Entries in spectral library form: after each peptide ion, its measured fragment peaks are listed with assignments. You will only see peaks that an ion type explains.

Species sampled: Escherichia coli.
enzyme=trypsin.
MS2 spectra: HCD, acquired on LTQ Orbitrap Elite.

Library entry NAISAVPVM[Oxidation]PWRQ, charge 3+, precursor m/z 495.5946
[
- (158.09 43) <a2>
- (186.09 35) <b2>
- (293.66 15) <y4²⁺>
- (299.17 26) <b3>
- (344.16 23) <internal PVM[Oxidation]>
- (433.23 10) <y7-CH4SO²⁺>
- (439.22 7) <b5-H2O>
- (443.22 10) <internal VPVM[Oxidation]>
- (457.23 9) <b5>
- (465.23 30) <y7²⁺>
- (489.25 8) <y3>
- (556.29 12) <b6>
- (569.26 9) <y4-NH3>
- (586.29 100) <y4>
- (733.31 35) <y5>
]
Estimated confidence: almost certain, 99%

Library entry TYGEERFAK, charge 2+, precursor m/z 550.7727
[
- (129.10 3) <y1-H2O>
- (130.08 5) <y1-NH3>
- (136.07 10) <imm. Y>
- (147.11 11) <y1>
- (193.10 4) <internal YG-CO>
- (218.15 4) <y2>
- (219.11 3) <internal FA>
- (221.09 2) <internal YG>
- (237.12 100) <a2>
- (265.12 10) <b2>
- (322.14 3) <b3>
- (365.22 2) <y3>
- (418.72 8) <y7²⁺>
- (472.22 2) <internal GEER>
- (500.25 23) <y8²⁺>
- (541.77 3) <p-H2O²⁺>
- (650.36 10) <y5>
- (779.40 7) <y6>
- (818.41 5) <y7-H2O>
- (819.40 6) <y7-NH3>
- (836.43 88) <y7>
- (926.44 2) <a8>
- (954.43 7) <b8>
- (955.42 3) <b8+i>
- (999.49 10) <y8>
]
Estimated confidence: almost certain, 99%

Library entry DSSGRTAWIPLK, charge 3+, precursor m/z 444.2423
[
- (129.10 15) <y1-H2O>
- (130.09 22) <y1-NH3>
- (147.11 38) <y1>
- (159.09 20) <imm. W>
- (175.07 65) <a2>
- (179.13 10) <y3²⁺>
- (185.06 9) <b2-H2O>
- (203.07 23) <b2>
- (260.20 16) <y2>
- (339.24 8) <y3-H2O>
- (357.25 100) <y3>
- (470.34 16) <y4>
- (521.31 23) <y9²⁺>
]
Estimated confidence: almost certain, 99%